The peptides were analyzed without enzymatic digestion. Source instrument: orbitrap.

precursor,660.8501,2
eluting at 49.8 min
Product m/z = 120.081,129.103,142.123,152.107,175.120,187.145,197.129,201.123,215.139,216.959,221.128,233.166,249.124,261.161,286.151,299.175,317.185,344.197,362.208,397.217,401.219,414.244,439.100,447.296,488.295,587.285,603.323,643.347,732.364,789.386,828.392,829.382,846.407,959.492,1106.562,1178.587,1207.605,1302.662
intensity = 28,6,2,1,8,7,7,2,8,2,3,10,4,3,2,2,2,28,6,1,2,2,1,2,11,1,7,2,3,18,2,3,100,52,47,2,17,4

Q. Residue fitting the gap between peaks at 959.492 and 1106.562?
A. It works out to 147.070, which fits phenylalanine (F) (residue mass 147.068).

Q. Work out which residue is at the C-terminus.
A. Arginine, symbol R.

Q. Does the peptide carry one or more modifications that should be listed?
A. No modifications to list.

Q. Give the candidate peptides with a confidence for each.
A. LTFLGGEDGQKR, 99%

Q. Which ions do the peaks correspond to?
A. {"175.120": "y1", "488.295": "y4", "603.323": "y5", "732.364": "y6", "789.386": "y7", "846.407": "y8", "959.492": "y9", "1106.562": "y10", "1207.605": "y11", "215.139": "b2", "362.208": "b3", "414.244": "y3-NH3", "828.392": "y8-H2O", "829.382": "y8-NH3", "197.129": "b2-H2O", "344.197": "b3-H2O", "187.145": "a2", "221.128": "int. TF-CO", "233.166": "int. FL-CO", "249.124": "int. TF", "261.161": "int. FL", "120.081": "imm. F"}

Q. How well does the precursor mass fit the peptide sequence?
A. Theoretical m/z = 660.8490, thus error = +1.7 ppm.